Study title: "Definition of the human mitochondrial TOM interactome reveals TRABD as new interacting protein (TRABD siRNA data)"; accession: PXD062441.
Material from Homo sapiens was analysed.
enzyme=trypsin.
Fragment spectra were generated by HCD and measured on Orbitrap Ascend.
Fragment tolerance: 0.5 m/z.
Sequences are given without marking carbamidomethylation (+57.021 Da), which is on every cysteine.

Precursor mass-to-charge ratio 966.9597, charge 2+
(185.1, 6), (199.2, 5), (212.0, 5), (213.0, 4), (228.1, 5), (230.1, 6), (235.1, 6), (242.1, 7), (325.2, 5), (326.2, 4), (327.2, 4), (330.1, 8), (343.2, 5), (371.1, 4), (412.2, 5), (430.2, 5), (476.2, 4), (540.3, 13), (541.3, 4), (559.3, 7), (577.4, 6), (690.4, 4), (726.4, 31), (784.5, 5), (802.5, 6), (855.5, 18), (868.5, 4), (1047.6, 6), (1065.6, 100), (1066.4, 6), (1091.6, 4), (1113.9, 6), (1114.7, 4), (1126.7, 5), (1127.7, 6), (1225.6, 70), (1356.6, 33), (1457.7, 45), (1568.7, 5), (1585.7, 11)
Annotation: 185.1 = y1+ +R[Label:13C(6)15N(4)] | 540.3 = y5+ | 726.4 = y7+ +GE | 855.5 = y8+ +E | 1065.6 = y10+ +PI | 1225.6 = y11+ +C | 1356.6 = y12+ +M | 1457.7 = y13+ +T | 1585.7 = y14+ +Q | 235.1 = b2+ +FS | 476.2 = b4+ +IQ | 577.4 = b5+ +T | 868.5 = b7+ +MC | 1047.6 = y10-H2O+ | 1568.7 = y14-NH3+ | 784.5 = y14-H2O++ | 330.1 = b3-H2O+ | 559.3 = b5-H2O+ | 690.4 = b6-H2O+ | 541.3 = y5+ M+1
ID: FSIQTMCPIEGEGNIAR[Label:13C(6)15N(4)]
Estimated confidence: 0.99
Mods: a heavy SILAC label on R17
Matched intensity: 79%
Bond coverage: 10 of 16
Protein: Aminoacyl tRNA synthase complex-interacting multifunctional protein 2 (AIMP2, Q13155)
Residues: 199-215
Order not shown by the fragments: F1-S2, P8-I9, G11-E12, G13-A16